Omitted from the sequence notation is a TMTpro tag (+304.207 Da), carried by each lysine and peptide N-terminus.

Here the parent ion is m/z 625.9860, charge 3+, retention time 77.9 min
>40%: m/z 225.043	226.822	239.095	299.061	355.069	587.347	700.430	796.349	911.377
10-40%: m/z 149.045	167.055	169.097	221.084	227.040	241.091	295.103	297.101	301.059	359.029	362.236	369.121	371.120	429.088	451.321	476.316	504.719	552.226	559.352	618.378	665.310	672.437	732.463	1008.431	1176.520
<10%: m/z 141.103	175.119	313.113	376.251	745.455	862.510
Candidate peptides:
  GPQLPAPN[Deamidated]MLMMDR - 0.99
Formula: C74[13C]7H135N19[15N]2O23S3
Precursor mass error: -0.8 ppm
Neutral mass: 1874.936 Da
Stretches of unproven order: P2-Q3, P5-A6, M11-D13
Assigned peaks: {"175.119": "y1", "362.236": "b1", "504.719": "y8^2", "552.226": "y4", "559.352": "a3", "587.347": "b3", "665.310": "y5", "672.437": "a4", "700.430": "b4", "796.349": "y6", "911.377": "y7", "1008.431": "y8", "1176.520": "y10"}

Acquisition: For digestion, trypsin was used. Acquired on Orbitrap Fusion Lumos.